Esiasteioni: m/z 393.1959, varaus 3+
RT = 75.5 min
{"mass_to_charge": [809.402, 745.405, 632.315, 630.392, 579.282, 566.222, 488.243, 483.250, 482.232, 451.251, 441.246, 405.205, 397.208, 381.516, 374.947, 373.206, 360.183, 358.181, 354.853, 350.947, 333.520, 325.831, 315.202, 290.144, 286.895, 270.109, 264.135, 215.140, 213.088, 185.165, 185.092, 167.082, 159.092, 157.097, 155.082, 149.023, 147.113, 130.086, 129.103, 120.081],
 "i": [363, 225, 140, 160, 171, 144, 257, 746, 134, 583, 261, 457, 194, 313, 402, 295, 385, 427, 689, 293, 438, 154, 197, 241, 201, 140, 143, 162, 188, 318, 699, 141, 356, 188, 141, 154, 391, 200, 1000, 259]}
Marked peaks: y1 +K at 147.113 | y6 at 809.402 | y6²⁺ at 405.205 | y8²⁺ +GV at 483.250 | y9³⁺ +P at 354.853 | b2 +DP at 213.088 | b3 +G at 270.109 | y1-H2O at 129.103 | y1-NH3 at 130.086 | y5-CH4SO at 632.315 | y6-CH4SO at 745.405 | y6-CH4SO²⁺ at 373.206 | y8-CH4SO²⁺ at 451.251 | b6-H2O at 579.282 | a2 at 185.092
Suggested sequence: DPGVLDRM(+15.99)MK
Estimated confidence: 0.55
Next best: DPGVLDRMM(+15.99)K [0.30]
Taxon: Homo sapiens
Measured neutral mass: 1176.566 Da

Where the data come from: The biological source of the sample is Homo sapiens. Sample details: material: colorectal tissue, microdissected cells (FFPE); clinical group: normal mucosa. Proteins were digested with trypsin. Method used for fragmentation: HCD.